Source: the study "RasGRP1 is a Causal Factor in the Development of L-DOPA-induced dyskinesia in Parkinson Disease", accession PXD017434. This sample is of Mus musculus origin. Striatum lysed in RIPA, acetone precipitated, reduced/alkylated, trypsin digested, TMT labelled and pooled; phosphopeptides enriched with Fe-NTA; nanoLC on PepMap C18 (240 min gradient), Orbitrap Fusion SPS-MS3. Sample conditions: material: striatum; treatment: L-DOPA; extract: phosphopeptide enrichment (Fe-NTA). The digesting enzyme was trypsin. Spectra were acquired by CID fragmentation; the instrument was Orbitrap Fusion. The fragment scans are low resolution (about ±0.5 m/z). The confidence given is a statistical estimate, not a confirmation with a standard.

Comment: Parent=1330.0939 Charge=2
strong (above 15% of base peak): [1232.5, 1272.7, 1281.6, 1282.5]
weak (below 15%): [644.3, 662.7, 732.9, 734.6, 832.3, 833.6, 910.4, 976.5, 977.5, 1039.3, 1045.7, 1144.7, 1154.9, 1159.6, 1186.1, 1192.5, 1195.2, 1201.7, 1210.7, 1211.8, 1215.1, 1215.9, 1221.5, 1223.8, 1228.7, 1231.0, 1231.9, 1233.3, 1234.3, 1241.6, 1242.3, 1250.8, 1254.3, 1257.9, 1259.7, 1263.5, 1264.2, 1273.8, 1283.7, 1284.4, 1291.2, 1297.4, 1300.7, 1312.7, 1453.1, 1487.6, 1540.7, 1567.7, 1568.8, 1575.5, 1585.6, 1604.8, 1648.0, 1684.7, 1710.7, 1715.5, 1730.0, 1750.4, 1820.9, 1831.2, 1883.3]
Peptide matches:
1) [+229.1629]-ESSES[+79.9663]TNTT[+79.9663]IEDEDTK[+229.1629]VR (confidence 15%)
2) [+229.1629]-ESSES[+79.9663]TNT[+79.9663]TIEDEDTK[+229.1629]VR (confidence 10%)
3) [+229.1629]-ES[+79.9663]SESTNTT[+79.9663]IEDEDTK[+229.1629]VR (confidence 10%)
4) [+229.1629]-ES[+79.9663]SESTNT[+79.9663]TIEDEDTK[+229.1629]VR (confidence 10%)
Matched peaks, taking the likeliest candidate: prec-H3PO4++ at 1281.6, y6+ at 976.5, b12-H3PO4+ at 1585.6, y6+ 13C at 977.5, b6-H3PO4+ at 832.3